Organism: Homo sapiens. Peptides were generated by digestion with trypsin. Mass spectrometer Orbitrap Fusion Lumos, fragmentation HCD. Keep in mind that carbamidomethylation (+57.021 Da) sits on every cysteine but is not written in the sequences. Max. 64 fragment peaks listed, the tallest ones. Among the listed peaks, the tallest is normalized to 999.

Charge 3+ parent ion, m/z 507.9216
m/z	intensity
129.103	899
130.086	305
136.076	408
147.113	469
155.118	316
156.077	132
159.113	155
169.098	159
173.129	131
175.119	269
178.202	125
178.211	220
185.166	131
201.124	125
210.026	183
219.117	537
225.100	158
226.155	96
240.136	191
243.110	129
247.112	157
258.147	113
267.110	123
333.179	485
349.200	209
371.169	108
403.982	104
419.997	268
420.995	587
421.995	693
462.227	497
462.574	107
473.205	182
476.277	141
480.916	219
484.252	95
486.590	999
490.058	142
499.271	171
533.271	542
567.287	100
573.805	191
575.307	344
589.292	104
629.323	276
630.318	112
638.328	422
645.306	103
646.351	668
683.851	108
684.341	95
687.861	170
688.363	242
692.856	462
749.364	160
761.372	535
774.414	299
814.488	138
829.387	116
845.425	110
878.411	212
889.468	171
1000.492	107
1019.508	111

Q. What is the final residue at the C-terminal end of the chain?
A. It is lysine (K).

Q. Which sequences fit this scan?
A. {"M(ox)VEKEKDALEGEK": 0.99}

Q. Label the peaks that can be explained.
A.
mz,ion
147.113,y1
333.179,y3
462.227,y4
575.307,y5
646.351,y6
761.372,y7
889.468,y8
573.805,y10(2+)
638.328,y11(2+)
687.861,y12(2+)
247.112,b2
129.103,y1-H2O
130.086,y1-NH3
258.147,y2-H2O
629.323,y6-NH3
1000.492,y9-H2O
219.117,a2
486.590,prec-CH4SO(3+)
688.363,y12(2+) isotope